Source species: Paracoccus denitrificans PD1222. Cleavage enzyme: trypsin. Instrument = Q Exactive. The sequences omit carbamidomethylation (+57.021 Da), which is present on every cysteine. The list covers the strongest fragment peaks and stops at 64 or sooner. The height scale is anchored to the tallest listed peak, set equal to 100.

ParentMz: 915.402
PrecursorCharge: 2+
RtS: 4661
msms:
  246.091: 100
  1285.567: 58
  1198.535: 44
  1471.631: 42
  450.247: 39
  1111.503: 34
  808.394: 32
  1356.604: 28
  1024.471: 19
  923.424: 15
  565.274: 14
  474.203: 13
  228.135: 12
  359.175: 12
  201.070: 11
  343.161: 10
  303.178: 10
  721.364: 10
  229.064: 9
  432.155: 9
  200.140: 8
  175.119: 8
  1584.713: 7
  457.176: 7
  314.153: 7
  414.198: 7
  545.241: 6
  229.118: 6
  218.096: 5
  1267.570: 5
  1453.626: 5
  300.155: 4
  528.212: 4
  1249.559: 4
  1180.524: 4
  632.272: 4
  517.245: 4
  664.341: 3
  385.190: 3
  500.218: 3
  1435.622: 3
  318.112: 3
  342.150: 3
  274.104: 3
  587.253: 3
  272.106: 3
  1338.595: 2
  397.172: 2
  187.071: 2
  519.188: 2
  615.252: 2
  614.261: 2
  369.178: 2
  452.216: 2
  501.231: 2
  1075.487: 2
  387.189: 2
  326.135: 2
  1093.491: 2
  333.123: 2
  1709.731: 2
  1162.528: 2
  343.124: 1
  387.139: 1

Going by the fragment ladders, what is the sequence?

For the precursor at m/z 915.402 in charge state 2+, the neutral mass is 1828.789 Da.

y ions: C-terminus first, starting mass water plus a proton (19.018):
y1 175.119: +156.101 = R
y(n) 303.178: +128.059 = a mass that would fit Q, or A + G
y(n) 450.247: +147.069 = F
y(n) 565.274: +115.027 = D
y(n) 664.341: +99.067 = V
y(n) 721.364: +57.023 = G
y(n) 808.394: +87.030 = S
y(n) 923.424: +115.030 = D
y(n) 1024.471: +101.047 = T
y(n) 1111.503: +87.032 = S
y(n) 1198.535: +87.032 = S
y(n) 1285.567: +87.032 = S
y(n) 1356.604: +71.037 = A
y(n) 1471.631: +115.027 = D
y(n) 1584.713: +113.082 = L/I
Last y ion to whole peptide (MH+): 245.08 = a mass that would fit M + N

b ladder (N-terminus first), start = proton (1.007):
b2 246.091: +245.084 = a mass that would fit M + N
b3 359.175: +113.084 = L/I
b4 474.203: +115.028 = D
b5 545.241: +71.038 = A
b6 632.272: +87.031 = S

Partial sequence: [245.084]LDASSSTDSGVDF[128.059]R. Read L as L or I.

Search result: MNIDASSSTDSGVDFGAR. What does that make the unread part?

- MN: calculated 245.083, observed 245.084
- GA: calculated 128.059, observed 128.059
The whole peptide comes to 1828.790 Da, against 1828.789 measured.

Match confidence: 99%
Peak annotations:
y_1: 175.119
y_3: 303.178
y_4: 450.247
y_5: 565.274
y_6: 664.341
y_7: 721.364
y_8: 808.394
y_9: 923.424
y_10: 1024.471
y_11: 1111.503
y_12: 1198.535
y_13: 1285.567
y_14: 1356.604
y_15: 1471.631
y_16: 1584.713
b_2: 246.091
b_3: 359.175
b_4: 474.203
b_5: 545.241
b_6: 632.272
y_11-18: 1093.491
y_12-18: 1180.524
y_14-18: 1338.595
y_15-18: 1453.626
b_2-17: 229.064
b_3-17: 342.150
b_4-17: 457.176
b_5-17: 528.212
b_6-18: 614.261
a_2: 218.096
a_5: 517.245
DA internal: 187.071
NI-28 internal: 200.140
NI internal: 228.135
ID internal: 229.118
DAS internal: 274.104
IDA internal: 300.155
NID internal: 343.161
IDAS internal: 387.189
NIDA internal: 414.198